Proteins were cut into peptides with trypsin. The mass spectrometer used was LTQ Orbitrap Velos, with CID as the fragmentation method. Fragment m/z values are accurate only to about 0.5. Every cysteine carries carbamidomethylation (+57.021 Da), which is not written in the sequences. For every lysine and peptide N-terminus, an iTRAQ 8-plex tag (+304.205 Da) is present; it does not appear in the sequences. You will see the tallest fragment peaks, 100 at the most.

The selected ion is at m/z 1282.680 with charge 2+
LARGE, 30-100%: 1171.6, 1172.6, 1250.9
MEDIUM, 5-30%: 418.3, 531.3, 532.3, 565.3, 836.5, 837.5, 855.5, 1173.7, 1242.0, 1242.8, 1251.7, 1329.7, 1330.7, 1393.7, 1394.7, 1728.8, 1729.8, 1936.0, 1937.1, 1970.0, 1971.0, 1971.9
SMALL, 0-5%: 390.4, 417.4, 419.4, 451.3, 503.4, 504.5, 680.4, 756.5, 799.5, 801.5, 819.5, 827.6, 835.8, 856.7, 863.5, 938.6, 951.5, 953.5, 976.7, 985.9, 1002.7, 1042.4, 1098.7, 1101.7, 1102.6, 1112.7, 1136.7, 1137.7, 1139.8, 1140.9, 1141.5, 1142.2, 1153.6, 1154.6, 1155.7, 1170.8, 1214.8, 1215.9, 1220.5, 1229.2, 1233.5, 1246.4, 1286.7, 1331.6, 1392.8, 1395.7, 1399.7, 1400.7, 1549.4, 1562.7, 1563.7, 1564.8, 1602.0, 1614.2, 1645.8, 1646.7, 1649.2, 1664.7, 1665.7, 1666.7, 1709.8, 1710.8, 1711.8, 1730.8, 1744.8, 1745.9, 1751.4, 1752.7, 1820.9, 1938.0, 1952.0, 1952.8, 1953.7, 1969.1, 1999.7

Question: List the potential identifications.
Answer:
- LLPQVM(ox)YLDGYDRDNK 0.99

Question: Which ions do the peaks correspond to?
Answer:
  451.3 y1
  565.3 y2
  680.4 y3
  836.5 y4
  951.5 y5
  1171.6 y7
  1286.7 y8
  1399.7 y9
  1562.7 y10
  1709.8 y11
  418.3 b1
  531.3 b2
  756.5 b4
  855.5 b5
  1393.7 b9
  1728.8 b12
  1153.6 y7-18
  1154.6 y7-17
  390.4 a1
  503.4 a2
  827.6 a5
  419.4 b1 13C
  532.3 b2 13C
  856.7 b5 13C
  1155.7 y7-17 13C
  1172.6 y7 13C
  1394.7 b9 13C
  1400.7 y9 13C
  1563.7 y10 13C
  1729.8 b12 13C

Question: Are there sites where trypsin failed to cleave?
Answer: The count is 1, after R13.

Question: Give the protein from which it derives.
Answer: Acidic leucine-rich nuclear phosphoprotein 32 family member A (Anp32a, P49911, Rattus norvegicus), residues 138 to 153.